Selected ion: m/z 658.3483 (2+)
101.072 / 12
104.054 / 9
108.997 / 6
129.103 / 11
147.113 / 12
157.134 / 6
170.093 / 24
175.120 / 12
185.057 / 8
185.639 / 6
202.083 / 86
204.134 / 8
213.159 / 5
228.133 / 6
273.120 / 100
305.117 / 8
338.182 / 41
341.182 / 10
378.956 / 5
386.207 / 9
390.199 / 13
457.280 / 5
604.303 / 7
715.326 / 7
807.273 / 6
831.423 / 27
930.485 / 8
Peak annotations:
147.113  y1
204.134  y2
390.199  y4
831.423  y8
930.485  y9
202.083  b2
273.120  b3
386.207  b4
129.103  y1-H2O
715.326  y7-NH3
185.057  b2-NH3
213.159  int LV
228.133  int VQ
101.072  Imm-Q
Top hit: SNALVVQVDGEGK - 99%
Calculated monoisotopic mass: 1314.6779 Da | Mass error: +3.1 ppm | Matched intensity: 68% | Bonds covered: 7 of 12 | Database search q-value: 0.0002 | Protein: Pre-mRNA-processing protein 45 (SMACR_02645, A0A8S9A020) | Protein's organism: Sordaria macrospora | Observed mass: 1314.682 Da | Order not shown by the fragments: S1-N2, V6-D9, G10-E11

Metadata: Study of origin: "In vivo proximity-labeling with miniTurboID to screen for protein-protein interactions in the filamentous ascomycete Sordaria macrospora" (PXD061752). The biological material was derived from Sordaria macrospora. Mycelium grown 3 days in BMM, biotin pulse; lysis, Strep-Tactin affinity capture of biotinylated proteins, SDS-PAGE, in-gel trypsin digestion, C18 StageTips; nanoLC C18 on Q Exactive HF, data-dependent top10 HCD; MaxQuant LFQ. The sample: material: mycelium, biotin affinity-enriched proteins; medium: Biomalt maize medium. Digested with trypsin. Measured on Q Exactive HF. Where isotope peaks gave a fragment's charge, it was converted to its singly charged m/z.